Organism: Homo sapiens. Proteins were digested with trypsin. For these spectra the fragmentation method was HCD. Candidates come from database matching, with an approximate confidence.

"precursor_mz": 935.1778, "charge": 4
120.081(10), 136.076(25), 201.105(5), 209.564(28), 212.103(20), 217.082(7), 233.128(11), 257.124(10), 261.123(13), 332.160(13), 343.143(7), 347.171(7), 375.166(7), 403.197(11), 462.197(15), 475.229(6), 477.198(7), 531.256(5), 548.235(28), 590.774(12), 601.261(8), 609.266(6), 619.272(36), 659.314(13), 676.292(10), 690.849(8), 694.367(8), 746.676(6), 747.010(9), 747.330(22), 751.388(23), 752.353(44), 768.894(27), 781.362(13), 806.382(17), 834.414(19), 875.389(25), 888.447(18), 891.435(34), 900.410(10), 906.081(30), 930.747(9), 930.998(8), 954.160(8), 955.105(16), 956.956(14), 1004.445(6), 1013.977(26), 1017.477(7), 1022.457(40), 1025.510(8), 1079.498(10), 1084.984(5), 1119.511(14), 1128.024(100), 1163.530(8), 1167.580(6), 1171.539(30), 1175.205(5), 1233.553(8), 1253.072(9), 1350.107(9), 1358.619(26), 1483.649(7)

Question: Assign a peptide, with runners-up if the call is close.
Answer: {"TDPYAAGAQFPNYSPMNMNMGVNVAAHHGPGAFFR": "99%"}

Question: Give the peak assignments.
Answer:
- y6, 694.367
- y7, 751.388
- y8, 888.447
- y9, 1025.510
- y11, 1167.580
- y13++, 690.849
- y15++, 768.894
- y16++, 834.414
- y17++, 891.435
- y18++, 956.956
- y19++, 1013.977
- y20++, 1079.498
- y21++, 1128.024
- y21+++, 752.353
- y22++, 1171.539
- y22+++, 781.362
- y23++, 1253.072
- y25++, 1358.619
- y25+++, 906.081
- y26+++, 955.105
- b2, 217.082
- b4, 477.198
- b5, 548.235
- b6, 619.272
- b7, 676.292
- b8, 747.330
- b9, 875.389
- b10, 1022.457
- b11, 1119.511
- b12, 1233.553
- b14, 1483.649
- y25-NH3++, 1350.107
- b6-H2O, 601.261
- b10-H2O, 1004.445
- int(PN), 212.103
- int(PY-CO), 233.128
- int(GAQ), 257.124
- int(PY), 261.123
- int(PYA), 332.160
- int(PMN), 343.143
- int(AQF), 347.171
- int(PNY), 375.166
- int(PYAA), 403.197
- int(PNYS), 462.197
- int(PYAAGA), 531.256
- F immonium, 120.081
- Y immonium, 136.076